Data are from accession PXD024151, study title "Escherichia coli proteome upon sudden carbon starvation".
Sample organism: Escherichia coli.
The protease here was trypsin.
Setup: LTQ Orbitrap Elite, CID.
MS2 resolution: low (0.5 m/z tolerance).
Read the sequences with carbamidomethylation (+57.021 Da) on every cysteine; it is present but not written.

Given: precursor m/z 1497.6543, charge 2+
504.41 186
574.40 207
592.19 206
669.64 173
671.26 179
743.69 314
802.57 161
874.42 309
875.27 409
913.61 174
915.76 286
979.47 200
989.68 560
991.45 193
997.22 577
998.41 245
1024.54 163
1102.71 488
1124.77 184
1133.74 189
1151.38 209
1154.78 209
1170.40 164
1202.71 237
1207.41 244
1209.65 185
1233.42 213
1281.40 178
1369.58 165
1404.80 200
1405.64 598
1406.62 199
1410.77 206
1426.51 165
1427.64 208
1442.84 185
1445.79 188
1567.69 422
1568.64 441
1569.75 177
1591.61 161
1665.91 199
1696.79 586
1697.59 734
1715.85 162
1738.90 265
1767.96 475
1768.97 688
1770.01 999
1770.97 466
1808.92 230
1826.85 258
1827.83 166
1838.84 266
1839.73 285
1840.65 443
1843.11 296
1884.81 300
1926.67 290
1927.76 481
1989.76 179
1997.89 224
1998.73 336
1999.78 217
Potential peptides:
1. (+27.99)-GGDGNYGYNAATEEYGNMIDMGILDPTK, weak
Fragment annotation: b6+ (592.19); y7+ (743.69); y8+ (874.42); y16++ (913.61); b10-H2O+ (979.47); y9+ (989.68); b10+ (997.22); b10+ 13C (998.41); y10+ (1102.71); b12-H2O+ (1151.38); y11+ (1233.42); b13-NH3+ (1281.40); y13+ (1404.80); y26++ (1426.51); b14+ (1427.64); y14+ (1567.69); y14+ 13C (1568.64); y15+ (1696.79); y15+ 13C (1697.59); y17+ (1926.67); y18+ (1997.89); y18+ 13C (1998.73)